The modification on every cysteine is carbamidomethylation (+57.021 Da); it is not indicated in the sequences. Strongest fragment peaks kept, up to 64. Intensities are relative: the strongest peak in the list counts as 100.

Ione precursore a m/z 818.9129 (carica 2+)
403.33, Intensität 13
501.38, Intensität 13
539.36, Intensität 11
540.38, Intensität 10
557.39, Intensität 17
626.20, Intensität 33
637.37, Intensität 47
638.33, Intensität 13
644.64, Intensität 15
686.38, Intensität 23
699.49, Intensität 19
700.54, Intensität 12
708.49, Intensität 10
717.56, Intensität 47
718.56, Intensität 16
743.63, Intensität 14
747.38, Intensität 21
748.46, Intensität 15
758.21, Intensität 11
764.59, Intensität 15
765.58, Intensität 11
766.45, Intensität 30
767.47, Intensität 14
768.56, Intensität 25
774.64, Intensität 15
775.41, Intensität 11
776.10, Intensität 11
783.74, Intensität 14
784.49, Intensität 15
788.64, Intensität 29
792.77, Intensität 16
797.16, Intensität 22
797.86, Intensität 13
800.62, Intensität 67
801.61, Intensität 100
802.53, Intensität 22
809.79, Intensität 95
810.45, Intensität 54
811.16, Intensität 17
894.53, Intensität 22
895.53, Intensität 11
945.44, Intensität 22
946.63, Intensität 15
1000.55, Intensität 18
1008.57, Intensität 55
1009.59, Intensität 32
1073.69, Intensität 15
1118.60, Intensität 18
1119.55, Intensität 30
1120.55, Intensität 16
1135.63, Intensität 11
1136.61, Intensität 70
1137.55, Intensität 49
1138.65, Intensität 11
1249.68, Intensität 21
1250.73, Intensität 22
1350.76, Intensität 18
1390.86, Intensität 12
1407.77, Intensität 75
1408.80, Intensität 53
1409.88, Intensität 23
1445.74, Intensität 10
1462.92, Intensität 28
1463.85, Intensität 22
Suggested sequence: TKGTIQNQESFLN[+0.9840]R [probable]
Modified residues: deamidation on N13
Chemical formula: C69H113N21O25
Bonds covered: 11 of 13
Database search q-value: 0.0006
Taxon: Bacillus subtilis
Observed mass: 1635.811 Da
Order taken from the database: S10-F11, L12-N13
Ions assigned: [(403.33, "y3"), (501.38, "b5"), (637.37, "y5"), (638.33, "y5 isotope"), (743.63, "b7"), (766.45, "y6"), (767.47, "y6 isotope"), (768.56, "y13++"), (809.79, "p-H2O++"), (894.53, "y7"), (895.53, "y7 isotope"), (1000.55, "b9"), (1008.57, "y8"), (1009.59, "y8 isotope"), (1118.60, "y9-H2O"), (1119.55, "y9-NH3"), (1120.55, "y9-NH3 isotope"), (1136.61, "y9"), (1137.55, "y9 isotope"), (1249.68, "y10"), (1350.76, "y11"), (1407.77, "y12"), (1408.80, "y12 isotope"), (1445.74, "b13-NH3"), (1462.92, "b13"), (1463.85, "b13 isotope")]

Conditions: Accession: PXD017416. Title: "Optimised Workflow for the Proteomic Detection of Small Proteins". This one is from Bacillus subtilis subsp. subtilis str. 168. Recorded for this sample: strain: 168 trp+; material: cells (intracellular proteins); extract: Arg-C digest; method: LTQ Orbitrap Elite, CID. Fragmentation: CID. Fragment masses are of low resolution, good to about 0.5 m/z.